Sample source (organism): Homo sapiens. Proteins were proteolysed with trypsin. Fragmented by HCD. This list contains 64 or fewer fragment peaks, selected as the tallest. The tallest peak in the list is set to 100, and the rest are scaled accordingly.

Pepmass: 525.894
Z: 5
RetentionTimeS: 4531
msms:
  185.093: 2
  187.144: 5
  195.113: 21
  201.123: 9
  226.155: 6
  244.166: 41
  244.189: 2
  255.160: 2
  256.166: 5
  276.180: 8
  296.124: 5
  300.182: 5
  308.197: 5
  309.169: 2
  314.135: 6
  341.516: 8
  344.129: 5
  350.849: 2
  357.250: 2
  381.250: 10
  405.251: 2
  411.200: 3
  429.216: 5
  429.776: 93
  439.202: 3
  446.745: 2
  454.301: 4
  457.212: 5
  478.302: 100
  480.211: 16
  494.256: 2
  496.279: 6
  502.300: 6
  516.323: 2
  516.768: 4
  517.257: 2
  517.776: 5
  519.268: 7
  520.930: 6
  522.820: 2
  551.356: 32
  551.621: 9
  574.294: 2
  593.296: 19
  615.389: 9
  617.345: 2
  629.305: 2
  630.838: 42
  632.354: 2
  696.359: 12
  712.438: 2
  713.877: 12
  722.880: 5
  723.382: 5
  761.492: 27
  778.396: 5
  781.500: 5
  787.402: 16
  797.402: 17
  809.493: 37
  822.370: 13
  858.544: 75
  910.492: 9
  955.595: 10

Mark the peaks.
185.09 = internal PS, 195.11 = internal PP, 226.16 = y2-H2O, 244.17 = y2, 276.18 = y5^2+, 296.12 = internal PSE-H2O, 308.20 = internal PPL, 314.14 = internal PSE, 350.85 = b10^3+, 357.25 = y3, 381.25 = y7^2+, 405.25 = internal PPPL, 429.78 = y8^2+, 454.30 = y4, 478.30 = y9^2+, 502.30 = internal PPPLP, 516.77 = b10-H2O^2+, 517.26 = b10-NH3^2+, 551.36 = y5, 574.29 = b11^2+, 615.39 = internal PPLPPL, 630.84 = b12^2+, 713.88 = b14-H2O^2+, 722.88 = b14^2+, 723.38 = b14^2+ isotope, 761.49 = y7, 778.40 = b15-H2O^2+, 787.40 = b15^2+, 858.54 = y8, 955.60 = y9

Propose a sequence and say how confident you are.
SGNTDKPRPPPLPSEPPPPLPPLPK
Confidence: 99%
Could also be: none close

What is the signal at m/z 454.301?
It is y4 at m/z 454.301: the last 4 residues (PLPK), charge 1+.

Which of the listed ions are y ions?
y2, y3, y4, y5, y7, y8 and y9.

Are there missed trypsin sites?
Count: 0.